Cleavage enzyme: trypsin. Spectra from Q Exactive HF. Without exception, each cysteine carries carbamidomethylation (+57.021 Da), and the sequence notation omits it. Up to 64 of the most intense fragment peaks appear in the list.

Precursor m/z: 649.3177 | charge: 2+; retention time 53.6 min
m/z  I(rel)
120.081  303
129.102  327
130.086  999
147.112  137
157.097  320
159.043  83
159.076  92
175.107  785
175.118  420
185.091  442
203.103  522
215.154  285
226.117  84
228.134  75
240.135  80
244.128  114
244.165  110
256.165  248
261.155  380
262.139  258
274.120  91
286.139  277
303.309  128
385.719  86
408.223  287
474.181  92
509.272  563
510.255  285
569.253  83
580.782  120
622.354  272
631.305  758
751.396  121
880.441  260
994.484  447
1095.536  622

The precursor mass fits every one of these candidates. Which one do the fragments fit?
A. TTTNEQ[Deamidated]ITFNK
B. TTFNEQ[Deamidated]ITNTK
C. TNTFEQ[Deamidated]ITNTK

Candidate A, TTTNEQ[Deamidated]ITFNK. Count the b and y ions that match: 10 for A, 3 for B and 1 for C.

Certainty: 98%
Ion assignments: 120.081 = Imm-F | 129.102 = y1-H2O+ | 130.086 = y1-NH3+ | 147.112 = y1+ | 175.107 = a2+ | 185.091 = b2-H2O+ | 203.103 = b2+ | 244.128 = y2-NH3+ | 261.155 = y2+ | 286.139 = b3-H2O+ | 408.223 = y3+ | 474.181 = TNEQ[Deamidated] internal | 509.272 = y4+ | 622.354 = y5+ | 751.396 = y6+ | 880.441 = y7+ | 994.484 = y8+ | 1095.536 = y9+